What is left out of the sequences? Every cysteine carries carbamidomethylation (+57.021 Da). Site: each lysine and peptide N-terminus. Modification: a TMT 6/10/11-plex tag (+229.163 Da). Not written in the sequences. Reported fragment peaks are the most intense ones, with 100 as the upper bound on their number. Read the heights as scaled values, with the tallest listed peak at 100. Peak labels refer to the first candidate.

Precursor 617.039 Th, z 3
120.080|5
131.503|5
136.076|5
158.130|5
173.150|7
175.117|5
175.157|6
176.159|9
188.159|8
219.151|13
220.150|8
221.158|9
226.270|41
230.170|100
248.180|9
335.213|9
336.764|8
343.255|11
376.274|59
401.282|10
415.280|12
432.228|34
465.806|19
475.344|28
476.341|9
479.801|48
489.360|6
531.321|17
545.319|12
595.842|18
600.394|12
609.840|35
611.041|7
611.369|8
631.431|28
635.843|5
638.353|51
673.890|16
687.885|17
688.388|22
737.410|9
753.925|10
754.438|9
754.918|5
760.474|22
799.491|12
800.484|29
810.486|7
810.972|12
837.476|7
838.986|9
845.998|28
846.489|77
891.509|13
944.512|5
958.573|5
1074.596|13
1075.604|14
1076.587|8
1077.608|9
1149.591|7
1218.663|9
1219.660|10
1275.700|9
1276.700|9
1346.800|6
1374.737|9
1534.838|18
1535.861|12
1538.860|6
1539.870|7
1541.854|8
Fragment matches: 230.170 is tag ion | 343.255 is b1 | 376.274 is y1 | 415.280 is b3^2 | 475.344 is y2 | 479.801 is b4^2 | 545.319 is b5^2 | 609.840 is b6^2 | 611.041 is parent-H2O^3 | 611.369 is parent-NH3^3 | 631.431 is y4 | 638.353 is b7^2 | 687.885 is b8^2 | 688.388 is b8^2 isotope | 737.410 is b9^2 | 753.925 is y9^2 | 760.474 is y5 | 891.509 is y6 | 1149.591 is y8 | 1218.663 is b6 | 1219.660 is b6 isotope | 1275.700 is b7 | 1276.700 is b7 isotope
Likeliest peptide: LKEEMEGVVK (prob. 0.99)
Modified residues: only the fixed ones; Molecular formula: C74[13C]12H148N15[15N]3O23S; Monoisotopic mass: 1848.0999 Da; Explained intensity: 47%; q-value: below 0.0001; Protein's organism: Homo sapiens; Precursor neutral mass: 1848.095 Da

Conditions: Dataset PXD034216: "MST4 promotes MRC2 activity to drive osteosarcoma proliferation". Material from Homo sapiens was analysed. Conditions of this sample: strain: SaOS-2; material: osteosarcoma cells; tmt mix: MST4 overexpression and empty vector control, three replicates each. The proteins underwent trypsin digestion. Setup: Orbitrap Fusion, HCD.